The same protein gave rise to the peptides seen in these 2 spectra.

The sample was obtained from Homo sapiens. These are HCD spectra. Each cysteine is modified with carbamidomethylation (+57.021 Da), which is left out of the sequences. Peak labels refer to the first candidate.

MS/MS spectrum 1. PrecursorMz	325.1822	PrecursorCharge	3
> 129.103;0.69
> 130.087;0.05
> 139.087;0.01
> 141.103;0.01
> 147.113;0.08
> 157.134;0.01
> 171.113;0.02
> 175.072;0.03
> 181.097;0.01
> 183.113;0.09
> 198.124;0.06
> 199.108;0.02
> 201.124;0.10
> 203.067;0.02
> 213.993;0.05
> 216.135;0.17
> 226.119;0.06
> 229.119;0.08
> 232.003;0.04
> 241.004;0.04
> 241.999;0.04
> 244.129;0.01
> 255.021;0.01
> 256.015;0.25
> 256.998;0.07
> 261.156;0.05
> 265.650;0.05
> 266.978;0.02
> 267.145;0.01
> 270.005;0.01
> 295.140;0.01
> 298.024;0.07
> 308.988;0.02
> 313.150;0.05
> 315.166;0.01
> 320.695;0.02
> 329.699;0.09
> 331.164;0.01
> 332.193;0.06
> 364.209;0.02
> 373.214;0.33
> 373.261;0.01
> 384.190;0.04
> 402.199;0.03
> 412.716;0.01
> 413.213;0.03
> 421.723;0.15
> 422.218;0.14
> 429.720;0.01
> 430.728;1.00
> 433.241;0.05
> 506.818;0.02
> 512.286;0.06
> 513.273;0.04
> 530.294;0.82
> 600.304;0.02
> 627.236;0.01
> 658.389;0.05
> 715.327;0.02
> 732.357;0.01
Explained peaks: y_1 (147.113) | y_2 (261.156) | y_3 (332.193) | y_4 (433.241) | y_5 (530.294) | y_5(2+) (265.650) | y_6 (658.389) | y_6(2+) (329.699) | y_7(2+) (373.214) | y_8(2+) (430.728) | b_2 (229.119) | y_1-H2O (129.103) | y_1-NH3 (130.087) | y_2-NH3 (244.129) | y_3-NH3 (315.166) | y_5-H2O (512.286) | y_6-H2O(2+) (320.695) | y_7-H2O(2+) (364.209) | y_8-H2O(2+) (421.723) | y_8-NH3(2+) (422.218) | a_2 (201.124) | PT-CO internal (171.113) | DS-CO internal (175.072) | PT-H2O internal (181.097) | SK-H2O internal (198.124) | PT internal (199.108) | DS internal (203.067) | SK internal (216.135) | DSK-H2O internal (313.150) | DSK internal (331.164) | PTAN internal (384.190)
Proposed sequence: LDSKPTANK [99%]

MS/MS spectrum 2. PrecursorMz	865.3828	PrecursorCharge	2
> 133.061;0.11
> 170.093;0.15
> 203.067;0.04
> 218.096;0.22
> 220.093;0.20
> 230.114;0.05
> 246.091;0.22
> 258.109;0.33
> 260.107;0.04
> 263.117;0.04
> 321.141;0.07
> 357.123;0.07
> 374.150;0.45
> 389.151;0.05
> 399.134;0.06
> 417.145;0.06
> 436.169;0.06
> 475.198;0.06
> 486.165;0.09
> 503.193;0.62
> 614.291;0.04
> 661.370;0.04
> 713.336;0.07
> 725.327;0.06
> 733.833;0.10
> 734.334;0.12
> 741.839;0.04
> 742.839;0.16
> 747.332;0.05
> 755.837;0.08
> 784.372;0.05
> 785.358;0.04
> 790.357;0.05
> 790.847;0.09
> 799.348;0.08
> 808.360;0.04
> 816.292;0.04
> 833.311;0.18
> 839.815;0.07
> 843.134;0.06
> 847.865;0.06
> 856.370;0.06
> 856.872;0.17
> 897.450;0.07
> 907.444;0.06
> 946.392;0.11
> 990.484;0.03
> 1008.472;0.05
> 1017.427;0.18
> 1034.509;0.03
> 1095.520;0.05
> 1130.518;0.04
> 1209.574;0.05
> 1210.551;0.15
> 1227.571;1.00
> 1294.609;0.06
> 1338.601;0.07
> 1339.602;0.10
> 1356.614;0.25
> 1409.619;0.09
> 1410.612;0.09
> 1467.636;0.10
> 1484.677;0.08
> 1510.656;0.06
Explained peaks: y_1 (133.061) | y_2 (220.093) | y_3 (321.141) | y_4 (436.169) | y_7 (833.311) | y_8 (946.392) | y_9 (1017.427) | y_10 (1130.518) | y_11 (1227.571) | y_11(2+) (614.291) | y_12 (1356.614) | y_13 (1484.677) | y_13(2+) (742.839) | y_14(2+) (808.360) | b_2 (246.091) | b_3 (374.150) | b_4 (503.193) | b_6 (713.336) | b_7 (784.372) | b_8 (897.450) | b_9 (1034.509) | b_12 (1409.619) | b_13 (1510.656) | b_13(2+) (755.837) | b_14(2+) (799.348) | y_2-NH3 (203.067) | y_7-NH3 (816.292) | y_11-NH3 (1210.551) | y_12-H2O (1338.601) | y_13-NH3 (1467.636) | y_13-H2O(2+) (733.833) | y_13-NH3(2+) (734.334) | b_3-NH3 (357.123) | b_4-NH3 (486.165) | b_13-NH3(2+) (747.332) | b_14-H2O(2+) (790.357) | b_14-NH3(2+) (790.847) | a_2 (218.096) | a_4 (475.198) | prec-H2O(2+) (856.370) | prec-NH3(2+) (856.872) | QE-CO internal (230.114) | QE internal (258.109) | MQ internal (260.107) | MQE internal (389.151) | PIALHE internal (661.370) | y_12-H2O M+1 (1339.602) | b_12 M+1 (1410.612)
Proposed sequence: NMQEPIALHEMDTSN [99%]

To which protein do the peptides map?
Coronin-1C (CORO1C, Q9ULV4).

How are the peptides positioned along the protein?
NMQEPIALHEMDTSN (252-266), LDSKPTANK (410-418).

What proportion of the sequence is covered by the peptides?
5% (24 of 474 residues).